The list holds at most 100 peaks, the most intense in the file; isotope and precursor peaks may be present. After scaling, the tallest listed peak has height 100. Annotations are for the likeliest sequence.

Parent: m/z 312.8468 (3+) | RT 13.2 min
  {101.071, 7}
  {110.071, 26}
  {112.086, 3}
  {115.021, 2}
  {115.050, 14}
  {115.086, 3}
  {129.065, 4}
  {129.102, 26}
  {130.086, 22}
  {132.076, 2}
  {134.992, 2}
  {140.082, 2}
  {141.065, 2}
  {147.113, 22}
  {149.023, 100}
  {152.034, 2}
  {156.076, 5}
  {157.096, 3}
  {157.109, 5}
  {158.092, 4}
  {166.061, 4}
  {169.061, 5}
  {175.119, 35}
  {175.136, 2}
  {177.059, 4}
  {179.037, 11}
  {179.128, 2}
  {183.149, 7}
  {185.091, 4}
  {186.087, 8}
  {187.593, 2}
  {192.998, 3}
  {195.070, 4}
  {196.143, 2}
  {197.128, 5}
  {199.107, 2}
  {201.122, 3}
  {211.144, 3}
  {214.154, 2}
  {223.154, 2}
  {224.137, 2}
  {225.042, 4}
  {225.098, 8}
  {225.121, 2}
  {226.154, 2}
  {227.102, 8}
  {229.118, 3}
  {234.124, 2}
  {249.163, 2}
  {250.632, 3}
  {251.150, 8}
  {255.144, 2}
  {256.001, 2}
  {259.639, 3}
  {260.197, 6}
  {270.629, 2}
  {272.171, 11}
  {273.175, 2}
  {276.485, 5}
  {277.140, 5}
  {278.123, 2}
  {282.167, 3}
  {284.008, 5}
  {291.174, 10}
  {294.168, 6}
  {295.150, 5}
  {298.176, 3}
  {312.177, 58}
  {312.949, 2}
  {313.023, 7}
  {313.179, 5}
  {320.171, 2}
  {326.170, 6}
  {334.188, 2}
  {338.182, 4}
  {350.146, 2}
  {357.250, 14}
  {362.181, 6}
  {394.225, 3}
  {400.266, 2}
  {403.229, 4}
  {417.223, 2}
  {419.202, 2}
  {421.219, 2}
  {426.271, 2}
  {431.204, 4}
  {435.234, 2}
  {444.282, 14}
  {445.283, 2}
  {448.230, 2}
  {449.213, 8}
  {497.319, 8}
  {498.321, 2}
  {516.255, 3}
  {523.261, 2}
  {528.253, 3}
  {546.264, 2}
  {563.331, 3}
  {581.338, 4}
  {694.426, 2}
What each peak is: y_1 +K at 147.113; y_2 +L at 260.197; y_3 +P at 357.250; y_3++ at 179.128; y_4 +S at 444.282; y_5 +H at 581.338; y_5++ at 291.174; y_6 +L at 694.426; b_2 +GG at 115.050; y_1-H2O at 129.102; y_1-NH3 at 130.086; y_4-H2O at 426.271; y_5-H2O at 563.331; y_5-H2O++ at 282.167; y_7-NH3++ at 403.229; b_3-H2O at 225.098; b_4-H2O at 338.182; int(SPL) at 298.176; int(LHSP) at 435.234; Imm-Q at 101.071; Imm-H at 110.071; y_4 M+1 at 445.283
Likeliest peptide: GGQLHSPLK - firm, 99%
Theoretical neutral mass: 935.5189 Da | Precursor mass error: -0.3 ppm | Share of listed intensity explained: 30% | Bond coverage: 7 of 8 | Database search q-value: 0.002 | Source protein: Protein FAM209A (FAM209A, Q5JX71) | Location: 92-100 | Protein's organism: Homo sapiens | Neutral mass: 935.519 Da | Order taken from the database: none

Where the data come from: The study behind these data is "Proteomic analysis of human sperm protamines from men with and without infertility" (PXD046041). The material is from Homo sapiens. For digestion, trypsin was used. Instrument of acquisition: Orbitrap Fusion Lumos.